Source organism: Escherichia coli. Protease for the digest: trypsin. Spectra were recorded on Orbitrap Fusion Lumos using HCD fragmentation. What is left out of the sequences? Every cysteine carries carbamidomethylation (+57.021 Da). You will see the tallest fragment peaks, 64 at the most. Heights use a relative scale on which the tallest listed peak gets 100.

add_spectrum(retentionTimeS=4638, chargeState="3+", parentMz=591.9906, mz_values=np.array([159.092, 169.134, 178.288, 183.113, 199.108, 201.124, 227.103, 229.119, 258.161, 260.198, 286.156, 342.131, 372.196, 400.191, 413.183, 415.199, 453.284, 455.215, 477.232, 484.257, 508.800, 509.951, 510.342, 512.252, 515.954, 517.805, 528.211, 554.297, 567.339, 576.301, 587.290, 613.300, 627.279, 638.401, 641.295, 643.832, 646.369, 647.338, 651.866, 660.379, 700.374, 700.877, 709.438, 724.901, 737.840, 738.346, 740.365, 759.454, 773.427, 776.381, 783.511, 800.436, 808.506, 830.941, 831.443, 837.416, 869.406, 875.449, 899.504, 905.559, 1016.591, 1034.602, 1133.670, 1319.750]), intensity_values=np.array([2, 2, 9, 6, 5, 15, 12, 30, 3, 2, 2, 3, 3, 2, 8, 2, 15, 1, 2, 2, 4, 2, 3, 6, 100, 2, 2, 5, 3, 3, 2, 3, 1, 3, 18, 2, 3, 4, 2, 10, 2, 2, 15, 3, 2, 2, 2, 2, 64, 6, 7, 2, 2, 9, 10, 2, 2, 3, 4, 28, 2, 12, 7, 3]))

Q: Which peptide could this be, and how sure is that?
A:
1) IDPEWVEPVAQHLIK: 99%

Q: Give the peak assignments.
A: y2 (260.198), y4 (510.342), y5 (638.401), y6 (709.438), y7 (808.506), y8 (905.559), y8++ (453.284), y9 (1034.602), y9++ (517.805), y10 (1133.670), y10++ (567.339), y11 (1319.750), y11++ (660.379), y12++ (724.901), y13++ (773.427), y13+++ (515.954), y14++ (830.941), y14+++ (554.297), b2 (229.119), b4 (455.215), b5 (641.295), b6 (740.365), b7 (869.406), y9-H2O (1016.591), y9-H2O++ (508.800), y11-NH3++ (651.866), a2 (201.124), a5 (613.300), internal PE-CO (199.108), internal PE (227.103), internal WV-CO (258.161), internal WV (286.156), internal DPE (342.131), internal PEW (413.183), internal EWV (415.199), internal PEWV (512.252), internal DPEW (528.211), internal PVAQHL (646.369), internal PEWVEP (738.346), imm W (159.092), y14++ iso1 (831.443)
Further peaks fit a co-eluting peptide: MNKEILAVVEAVSNEK [z=3] - y4 (477.232), y5 (576.301), y6 (647.338), y7 (776.381), b7 (800.436), y8 (875.449), b8 (899.504)